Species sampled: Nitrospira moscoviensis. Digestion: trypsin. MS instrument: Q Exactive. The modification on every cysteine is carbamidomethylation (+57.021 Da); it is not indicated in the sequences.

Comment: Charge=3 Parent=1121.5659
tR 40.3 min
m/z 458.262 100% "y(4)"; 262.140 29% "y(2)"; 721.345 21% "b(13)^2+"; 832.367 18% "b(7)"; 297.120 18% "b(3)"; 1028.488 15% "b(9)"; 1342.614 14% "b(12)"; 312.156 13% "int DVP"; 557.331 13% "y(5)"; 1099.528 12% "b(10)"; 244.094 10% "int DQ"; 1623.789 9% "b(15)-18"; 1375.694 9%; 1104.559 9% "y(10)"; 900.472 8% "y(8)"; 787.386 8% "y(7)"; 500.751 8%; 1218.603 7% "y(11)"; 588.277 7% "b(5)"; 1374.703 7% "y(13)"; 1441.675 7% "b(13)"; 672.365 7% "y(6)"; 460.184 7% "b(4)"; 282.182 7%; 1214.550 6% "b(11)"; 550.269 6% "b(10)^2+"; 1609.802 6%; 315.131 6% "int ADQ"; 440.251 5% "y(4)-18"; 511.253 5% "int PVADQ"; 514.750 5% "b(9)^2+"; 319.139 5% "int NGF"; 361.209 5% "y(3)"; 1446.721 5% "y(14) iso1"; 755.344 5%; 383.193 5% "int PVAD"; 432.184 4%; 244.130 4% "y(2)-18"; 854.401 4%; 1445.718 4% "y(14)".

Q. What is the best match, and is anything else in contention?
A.
* [Gln->pyro-Glu]-QGQYKPM[Oxidation]PVADQVLSIYAGVNGFLDDVPVDK (99%)

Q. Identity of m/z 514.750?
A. m/z 514.750 represents b(9)^2+, namely the first 9 residues (QGQYKPMPV), charge 2+.